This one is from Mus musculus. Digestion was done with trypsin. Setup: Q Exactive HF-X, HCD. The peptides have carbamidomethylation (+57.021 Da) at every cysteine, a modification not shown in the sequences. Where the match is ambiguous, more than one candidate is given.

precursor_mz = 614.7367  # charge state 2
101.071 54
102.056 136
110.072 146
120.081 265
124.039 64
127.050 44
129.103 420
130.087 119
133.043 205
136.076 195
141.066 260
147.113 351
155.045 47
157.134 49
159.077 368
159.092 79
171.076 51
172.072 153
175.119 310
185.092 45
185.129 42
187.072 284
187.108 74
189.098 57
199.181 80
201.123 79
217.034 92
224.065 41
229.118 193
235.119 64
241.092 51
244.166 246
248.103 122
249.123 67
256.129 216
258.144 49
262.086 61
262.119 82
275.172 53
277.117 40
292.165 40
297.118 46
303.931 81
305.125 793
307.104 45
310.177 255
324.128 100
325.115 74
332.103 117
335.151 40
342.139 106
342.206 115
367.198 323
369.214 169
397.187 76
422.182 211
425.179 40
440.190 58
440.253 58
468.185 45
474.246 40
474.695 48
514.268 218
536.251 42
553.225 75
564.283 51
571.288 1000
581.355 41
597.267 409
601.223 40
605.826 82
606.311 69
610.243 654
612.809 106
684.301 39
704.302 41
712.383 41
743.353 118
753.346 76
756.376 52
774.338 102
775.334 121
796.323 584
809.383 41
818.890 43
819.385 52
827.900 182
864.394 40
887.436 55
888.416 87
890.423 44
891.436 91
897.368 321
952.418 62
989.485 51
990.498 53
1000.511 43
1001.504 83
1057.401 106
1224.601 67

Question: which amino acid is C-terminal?
Arginine, R.

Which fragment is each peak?
Imm-C(cam) 133.043, b2-NH3 155.045, Imm-W 159.092, b2 172.072, y1 175.119, b3 332.103, y2 335.151, y3 422.182, y4 553.225, b5-H2O 601.223, y5 610.243, y6 796.323, y7 897.368, y8 1057.401

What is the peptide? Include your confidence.
GNCTWGMSCR
Match probability: 0.99

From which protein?
Zinc finger CCCH domain-containing protein 18 (Zc3h18, Q0P678), residues 226 to 235.

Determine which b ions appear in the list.
b2 and b3.

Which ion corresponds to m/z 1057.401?
m/z 1057.401 is labelled y8, which refers to the last 8 residues (CTWGMSCR), charge 1+.

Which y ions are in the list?
y1, y2, y3, y4, y5, y6, y7 and y8.